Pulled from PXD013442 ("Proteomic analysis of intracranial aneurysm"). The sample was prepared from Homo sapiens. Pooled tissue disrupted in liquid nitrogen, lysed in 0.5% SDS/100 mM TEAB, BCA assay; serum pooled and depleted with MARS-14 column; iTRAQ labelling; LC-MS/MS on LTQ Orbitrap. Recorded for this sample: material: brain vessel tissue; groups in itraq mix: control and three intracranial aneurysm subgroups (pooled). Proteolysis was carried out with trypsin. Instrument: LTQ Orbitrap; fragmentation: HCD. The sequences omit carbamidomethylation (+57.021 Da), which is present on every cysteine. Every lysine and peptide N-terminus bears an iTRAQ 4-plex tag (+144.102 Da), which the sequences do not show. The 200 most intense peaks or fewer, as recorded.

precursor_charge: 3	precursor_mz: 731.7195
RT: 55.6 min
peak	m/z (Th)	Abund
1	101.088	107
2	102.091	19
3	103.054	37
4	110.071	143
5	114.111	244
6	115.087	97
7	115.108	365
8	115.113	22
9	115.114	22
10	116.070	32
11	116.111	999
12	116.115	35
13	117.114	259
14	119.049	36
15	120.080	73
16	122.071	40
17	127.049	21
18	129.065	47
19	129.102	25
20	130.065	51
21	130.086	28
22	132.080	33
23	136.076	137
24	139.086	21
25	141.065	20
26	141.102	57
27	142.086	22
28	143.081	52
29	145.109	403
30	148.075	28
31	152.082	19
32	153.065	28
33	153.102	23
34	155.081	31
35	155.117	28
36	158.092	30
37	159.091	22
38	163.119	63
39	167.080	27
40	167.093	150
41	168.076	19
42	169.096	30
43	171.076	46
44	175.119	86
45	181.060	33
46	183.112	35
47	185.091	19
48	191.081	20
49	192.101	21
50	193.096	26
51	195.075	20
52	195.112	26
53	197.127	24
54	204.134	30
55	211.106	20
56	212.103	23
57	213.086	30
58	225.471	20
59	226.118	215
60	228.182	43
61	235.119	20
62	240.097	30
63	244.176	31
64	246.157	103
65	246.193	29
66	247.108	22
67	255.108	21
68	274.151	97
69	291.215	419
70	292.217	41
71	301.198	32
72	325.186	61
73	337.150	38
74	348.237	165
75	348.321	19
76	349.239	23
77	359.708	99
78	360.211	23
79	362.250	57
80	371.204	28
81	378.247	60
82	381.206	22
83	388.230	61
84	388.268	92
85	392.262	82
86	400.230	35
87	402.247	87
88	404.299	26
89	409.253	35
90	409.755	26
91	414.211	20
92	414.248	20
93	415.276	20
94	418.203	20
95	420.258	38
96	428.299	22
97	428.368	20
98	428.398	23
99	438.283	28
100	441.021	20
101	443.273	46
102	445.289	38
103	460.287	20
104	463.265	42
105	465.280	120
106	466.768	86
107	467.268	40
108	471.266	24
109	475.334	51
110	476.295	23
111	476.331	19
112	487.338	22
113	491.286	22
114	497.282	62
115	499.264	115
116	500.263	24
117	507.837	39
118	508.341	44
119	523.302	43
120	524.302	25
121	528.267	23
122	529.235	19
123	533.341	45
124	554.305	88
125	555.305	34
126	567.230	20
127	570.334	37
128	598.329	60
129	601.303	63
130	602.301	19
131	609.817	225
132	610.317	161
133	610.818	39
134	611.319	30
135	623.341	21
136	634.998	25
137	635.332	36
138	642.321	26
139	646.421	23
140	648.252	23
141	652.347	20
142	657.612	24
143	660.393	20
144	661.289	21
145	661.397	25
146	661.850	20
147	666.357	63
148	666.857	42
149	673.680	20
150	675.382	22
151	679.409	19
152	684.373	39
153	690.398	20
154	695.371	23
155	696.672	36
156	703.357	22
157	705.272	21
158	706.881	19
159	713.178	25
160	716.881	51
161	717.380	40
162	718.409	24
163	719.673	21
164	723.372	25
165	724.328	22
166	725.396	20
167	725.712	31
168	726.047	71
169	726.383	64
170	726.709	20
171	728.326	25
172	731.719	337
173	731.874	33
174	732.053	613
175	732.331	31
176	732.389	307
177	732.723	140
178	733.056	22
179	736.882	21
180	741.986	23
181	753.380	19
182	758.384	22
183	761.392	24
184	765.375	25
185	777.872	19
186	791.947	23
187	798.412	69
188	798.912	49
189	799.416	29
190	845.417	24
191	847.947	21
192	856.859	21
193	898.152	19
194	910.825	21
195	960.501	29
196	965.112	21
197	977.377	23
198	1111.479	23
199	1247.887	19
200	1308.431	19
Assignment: EPQVYTLPPSREEMTK
Confidence: 0.99
Chemical formula: C91[13C]6H157N23[15N]2O30S
Share of listed intensity explained: 53%
Precursor neutral mass: 2192.137 Da
Peak identities:
| m/z | ion |
|---|---|
| 114.111 | tag reporter |
| 115.108 | tag reporter |
| 115.113 | tag reporter |
| 115.114 | tag reporter |
| 116.111 | tag reporter |
| 116.115 | tag reporter |
| 117.114 | tag reporter |
| 136.076 | imm(Y) |
| 145.109 | tag ion |
| 246.157 | a1 |
| 274.151 | b1 |
| 291.215 | y1 |
| 292.217 | y1 13C |
| 325.186 | int PQV |
| 371.204 | b2 |
| 392.262 | y2 |
| 471.266 | a3 |
| 499.264 | b3 |
| 500.263 | b3 13C |
| 523.302 | y3 |
| 524.302 | y3 13C |
| 570.334 | a4 |
| 598.329 | b4 |
| 601.303 | y9-17^2 |
| 609.817 | y9^2 |
| 610.317 | y9^2 13C |
| 610.818 | y9^2 13C2 |
| 611.319 | y9^2 13C3 |
| 652.347 | y4 |
| 666.357 | y10^2 |
| 666.857 | y10^2 13C |
| 706.881 | b11^2 |
| 716.881 | y11^2 |
| 717.380 | y11^2 13C |
| 725.712 | parent-18^3 |
| 726.047 | parent-17^3 |
| 726.383 | parent-17^3 13C |
| 731.719 | parent^3 |
| 732.053 | parent^3 13C |
| 732.389 | parent^3 13C2 |
| 732.723 | parent^3 13C3 |
| 761.392 | b5 |
| 798.412 | y12^2 |
| 798.912 | y12^2 13C |
| 799.416 | y12^2 13C2 |
| 845.417 | b6-17 |
| 847.947 | y13^2 |
| 960.501 | y15^2 |